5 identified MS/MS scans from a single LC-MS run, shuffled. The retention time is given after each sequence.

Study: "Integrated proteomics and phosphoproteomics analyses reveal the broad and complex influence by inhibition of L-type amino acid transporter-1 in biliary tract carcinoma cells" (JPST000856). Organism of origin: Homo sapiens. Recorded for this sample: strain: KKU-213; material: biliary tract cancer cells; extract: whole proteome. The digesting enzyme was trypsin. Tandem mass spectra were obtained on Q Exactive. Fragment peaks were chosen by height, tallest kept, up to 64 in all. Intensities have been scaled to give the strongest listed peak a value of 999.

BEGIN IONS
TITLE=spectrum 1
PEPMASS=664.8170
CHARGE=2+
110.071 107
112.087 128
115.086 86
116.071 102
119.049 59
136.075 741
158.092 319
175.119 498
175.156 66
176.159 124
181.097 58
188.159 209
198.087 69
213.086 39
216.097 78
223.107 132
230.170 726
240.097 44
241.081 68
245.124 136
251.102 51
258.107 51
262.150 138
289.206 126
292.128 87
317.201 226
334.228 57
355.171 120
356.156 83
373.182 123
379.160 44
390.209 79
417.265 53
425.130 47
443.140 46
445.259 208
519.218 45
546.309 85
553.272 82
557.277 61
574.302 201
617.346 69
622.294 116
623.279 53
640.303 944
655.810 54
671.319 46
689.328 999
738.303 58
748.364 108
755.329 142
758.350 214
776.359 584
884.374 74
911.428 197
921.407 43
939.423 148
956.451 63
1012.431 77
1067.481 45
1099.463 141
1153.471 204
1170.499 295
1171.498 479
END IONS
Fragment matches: 175.119 (y(1) +R); 262.150 (y(2) +S); 390.209 (y(3) +Q); 553.272 (y(4) +Y); 640.303 (y(5) +S); 755.329 (y(6) +N(+0.98)); 884.374 (y(7) +E); 1012.431 (y(8) +Q); 317.201 (b(1) +(+229.16)-S); 445.259 (b(2) +Q); 574.302 (b(3) +E); 689.328 (b(4) +N(+0.98)); 776.359 (b(5) +S); 939.423 (b(6) +Y); 1067.481 (b(7) +Q); 158.092 (y(1)-NH3); 245.124 (y(2)-NH3); 373.182 (y(3)-NH3); 622.294 (y(5)-H2O); 623.279 (y(5)-NH3); 738.303 (y(6)-NH3); 557.277 (b(3)-NH3); 671.319 (b(4)-H2O); 758.350 (b(5)-H2O); 921.407 (b(6)-H2O); 289.206 (a(1)); 417.265 (a(2)); 546.309 (a(3)); 748.364 (a(5)); 911.428 (a(6)); 655.810 (parent-H2O++); 198.087 (internal QS-H2O); 216.097 (internal QS); 223.107 (internal SY-CO); 240.097 (internal QE-H2O); 251.102 (internal SY); 258.107 (internal QE); 292.128 (internal YQ); 379.160 (internal SYQ); 112.087 (imm(R-NH3)); 136.075 (imm(Y)); 230.170 (tag ion)
Peptide matches: {"(+229.16)-SQEN(+0.98)SYQSR": "99%"}
Recorded at 35.9 min

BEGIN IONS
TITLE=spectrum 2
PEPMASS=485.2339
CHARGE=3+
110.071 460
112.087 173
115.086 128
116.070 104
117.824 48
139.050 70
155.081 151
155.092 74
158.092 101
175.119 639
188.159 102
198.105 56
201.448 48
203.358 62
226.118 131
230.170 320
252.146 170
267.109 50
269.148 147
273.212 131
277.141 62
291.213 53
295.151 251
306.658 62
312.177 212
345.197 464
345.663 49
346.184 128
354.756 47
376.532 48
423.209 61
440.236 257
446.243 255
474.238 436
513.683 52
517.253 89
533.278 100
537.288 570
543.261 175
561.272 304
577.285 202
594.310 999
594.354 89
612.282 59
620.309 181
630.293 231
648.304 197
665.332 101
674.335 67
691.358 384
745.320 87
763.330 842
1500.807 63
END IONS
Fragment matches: 175.119 (y(1) +R); 312.177 (y(2) +H); 440.236 (y(3) +Q); 537.288 (y(4) +P); 269.148 (y(4)++); 594.310 (y(5) +G); 691.358 (y(6) +P); 346.184 (y(6)++); 345.197 (b(1) +(+229.16)-D); 474.238 (b(2) +E); 561.272 (b(3) +S); 648.304 (b(4) +S); 763.330 (b(5) +D); 158.092 (y(1)-NH3); 295.151 (y(2)-NH3); 423.209 (y(3)-NH3); 577.285 (y(5)-NH3); 674.335 (y(6)-NH3); 543.261 (b(3)-H2O); 630.293 (b(4)-H2O); 745.320 (b(5)-H2O); 446.243 (a(2)); 533.278 (a(3)); 620.309 (a(4)); 155.081 (internal PG); 226.118 (internal PQ); 517.253 (internal PGPQH); 110.071 (imm(H)); 112.087 (imm(R-NH3)); 230.170 (tag ion)
Peptide matches: {"(+229.16)-DESSDPGPQHR": "99%"}
Recorded at 30.9 min

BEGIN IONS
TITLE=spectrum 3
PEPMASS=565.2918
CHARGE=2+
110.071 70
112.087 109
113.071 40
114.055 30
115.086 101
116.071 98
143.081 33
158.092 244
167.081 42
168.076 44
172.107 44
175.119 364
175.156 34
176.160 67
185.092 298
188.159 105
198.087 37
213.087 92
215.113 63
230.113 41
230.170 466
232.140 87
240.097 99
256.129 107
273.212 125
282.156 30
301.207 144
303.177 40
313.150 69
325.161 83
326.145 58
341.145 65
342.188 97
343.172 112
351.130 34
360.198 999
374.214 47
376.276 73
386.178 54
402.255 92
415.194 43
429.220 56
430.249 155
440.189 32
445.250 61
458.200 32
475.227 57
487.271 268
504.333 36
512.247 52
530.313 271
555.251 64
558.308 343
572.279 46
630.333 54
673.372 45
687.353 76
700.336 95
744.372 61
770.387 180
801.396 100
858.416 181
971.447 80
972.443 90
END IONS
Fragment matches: 175.119 (y(1) +R); 232.140 (y(2) +G); 360.198 (y(3) +Q); 475.227 (y(4) +N(+0.98)); 572.279 (y(5) +P); 700.336 (y(7) +GA); 415.194 (y(8)++ +E); 301.207 (b(1) +(+229.16)-A); 430.249 (b(2) +E); 487.271 (b(3) +G); 558.308 (b(4) +A); 770.387 (b(6) +PN(+0.98)); 158.092 (y(1)-NH3); 215.113 (y(2)-NH3); 342.188 (y(3)-H2O); 343.172 (y(3)-NH3); 458.200 (y(4)-NH3); 555.251 (y(5)-NH3); 273.212 (a(1)); 402.255 (a(2)); 530.313 (a(4)); 185.092 (internal PN(+0.98)-CO); 213.087 (internal PN(+0.98)); 341.145 (internal PN(+0.98)Q); 112.087 (imm(R-NH3)); 230.170 (tag ion)
Peptide matches: {"(+229.16)-AEGAPN(+0.98)QGR": "99%"}
Recorded at 32.9 min

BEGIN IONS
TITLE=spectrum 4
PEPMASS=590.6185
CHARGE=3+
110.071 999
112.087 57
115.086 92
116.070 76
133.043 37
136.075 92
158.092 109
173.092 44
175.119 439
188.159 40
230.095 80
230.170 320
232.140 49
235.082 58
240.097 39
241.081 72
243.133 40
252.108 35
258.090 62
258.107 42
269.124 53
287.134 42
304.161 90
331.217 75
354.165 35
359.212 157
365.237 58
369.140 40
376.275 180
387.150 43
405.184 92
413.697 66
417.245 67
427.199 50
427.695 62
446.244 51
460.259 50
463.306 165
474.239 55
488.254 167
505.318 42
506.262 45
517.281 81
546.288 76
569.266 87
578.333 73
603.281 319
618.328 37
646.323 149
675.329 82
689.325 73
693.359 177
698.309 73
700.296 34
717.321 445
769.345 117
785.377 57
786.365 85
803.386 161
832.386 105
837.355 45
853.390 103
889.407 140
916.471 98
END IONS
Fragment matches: 175.119 (y(1) +R); 304.161 (y(2) +E); 417.245 (y(3) +L); 546.288 (y(4) +E); 675.329 (y(5) +E); 803.386 (y(6) +Q); 916.471 (y(7) +L); 359.212 (b(1) +(+229.16)-E); 488.254 (b(2) +E); 603.281 (b(3) +N(+0.98)); 717.321 (b(4) +N); 427.695 (b(5)++ +H); 158.092 (y(1)-NH3); 287.134 (y(2)-NH3); 785.377 (y(6)-H2O); 786.365 (y(6)-NH3); 700.296 (b(4)-NH3); 837.355 (b(5)-NH3); 331.217 (a(1)); 460.259 (a(2)); 689.325 (a(4)); 240.097 (internal QE-H2O); 243.133 (internal EL); 252.108 (internal NH); 258.107 (internal QE); 369.140 (internal QEE-H2O); 387.150 (internal QEE); 110.071 (imm(H)); 112.087 (imm(R-NH3)); 230.170 (tag ion)
Peptide matches: {"(+229.16)-EEN(+0.98)NHLQEELER": "90%"}
Recorded at 69.1 min

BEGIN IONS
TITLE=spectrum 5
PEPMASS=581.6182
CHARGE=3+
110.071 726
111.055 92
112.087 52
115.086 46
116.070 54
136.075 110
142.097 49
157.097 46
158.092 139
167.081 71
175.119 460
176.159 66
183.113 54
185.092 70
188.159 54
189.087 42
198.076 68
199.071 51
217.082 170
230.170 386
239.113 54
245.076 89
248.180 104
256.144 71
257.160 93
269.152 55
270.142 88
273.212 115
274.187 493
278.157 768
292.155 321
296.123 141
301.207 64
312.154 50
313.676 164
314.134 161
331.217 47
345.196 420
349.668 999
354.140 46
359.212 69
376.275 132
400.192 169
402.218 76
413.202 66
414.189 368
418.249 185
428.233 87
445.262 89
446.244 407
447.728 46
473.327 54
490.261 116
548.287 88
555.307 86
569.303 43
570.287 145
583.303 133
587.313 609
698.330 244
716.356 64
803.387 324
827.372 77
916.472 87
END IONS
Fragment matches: 175.119 (y(1) +R); 274.187 (y(2) +V); 490.261 (y(4) +SE); 587.313 (y(5) +P); 716.356 (y(6) +E); 803.387 (y(7) +S); 916.472 (y(8) +L); 345.196 (b(1) +(+229.16)-D); 446.244 (b(2) +T); 583.303 (b(3) +H); 292.155 (b(3)++); 698.330 (b(4) +D); 349.668 (b(4)++); 827.372 (b(5) +Q(+0.98)); 414.189 (b(5)++); 158.092 (y(1)-NH3); 257.160 (y(2)-NH3); 569.303 (y(5)-H2O); 570.287 (y(5)-NH3); 428.233 (b(2)-H2O); 418.249 (a(2)); 555.307 (a(3)); 157.097 (internal PS-CO); 167.081 (internal PS-H2O); 185.092 (internal PS); 189.087 (internal SE-CO); 199.071 (internal SE-H2O); 217.082 (internal SE); 239.113 (internal TH); 245.076 (internal DQ(+0.98)); 296.123 (internal SEP-H2O); 314.134 (internal SEP); 354.140 (internal THD); 413.202 (internal PSEV); 110.071 (imm(H)); 112.087 (imm(R-NH3)); 230.170 (tag ion)
Peptide matches: {"(+229.16)-DTHDQ(+0.98)LSEPSEVR": "99%"}
Recorded at 56.3 min